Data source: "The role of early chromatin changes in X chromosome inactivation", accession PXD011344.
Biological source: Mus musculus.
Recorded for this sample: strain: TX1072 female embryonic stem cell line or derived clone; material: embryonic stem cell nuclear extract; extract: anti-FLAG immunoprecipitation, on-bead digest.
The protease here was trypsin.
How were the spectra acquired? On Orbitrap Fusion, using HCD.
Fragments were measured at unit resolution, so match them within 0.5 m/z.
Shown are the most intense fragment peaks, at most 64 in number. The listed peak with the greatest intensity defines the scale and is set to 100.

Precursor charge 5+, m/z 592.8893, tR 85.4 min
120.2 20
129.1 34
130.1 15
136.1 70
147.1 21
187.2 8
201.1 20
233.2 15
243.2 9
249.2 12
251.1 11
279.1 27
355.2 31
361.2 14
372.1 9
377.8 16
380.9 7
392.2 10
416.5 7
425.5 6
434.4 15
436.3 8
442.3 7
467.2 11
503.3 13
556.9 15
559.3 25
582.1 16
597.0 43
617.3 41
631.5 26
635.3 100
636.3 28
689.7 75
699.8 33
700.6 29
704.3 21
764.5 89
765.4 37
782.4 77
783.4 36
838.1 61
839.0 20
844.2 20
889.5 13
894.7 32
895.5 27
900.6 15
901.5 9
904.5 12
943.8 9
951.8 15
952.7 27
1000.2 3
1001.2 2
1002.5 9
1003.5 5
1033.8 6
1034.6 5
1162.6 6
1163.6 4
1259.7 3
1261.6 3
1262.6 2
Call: ESRFDFIYDLFEHVSSRNNQDTLK, probability 99%
Mods: none
Chemical formula: C131H194N36O43
Calculated monoisotopic mass: 2959.4100 Da
Mass error: +0.0 ppm
Explained intensity: 67%
Bonds covered: 14 of 23
Taxon: Mus musculus
Peak identities: 635.3 = b5+; 764.5 = y13++; 782.4 = b6+; 689.7 = y17+++; 136.1 = Y immonium; 838.1 = y14++; 597.0 = y15+++; 617.3 = b5-H2O+; 783.4 = b6+ iso1; 129.1 = y1-H2O+; 699.8 = y12++; 894.7 = y15++; 355.2 = b3-H2O+; 636.3 = b5+ iso1; 631.5 = y11++; 559.3 = y14+++; 147.1 = y1+; 120.2 = F immonium; 582.1 = y10++; 951.8 = y16++; 361.2 = y3+; 503.3 = b4-NH3+; 467.2 = y12+++; 243.2 = y2-NH3+; 943.8 = b15++; 187.2 = b3++; 1033.8 = y17++; 1162.6 = y10+; 1261.6 = y11+; 1262.6 = y11+ iso1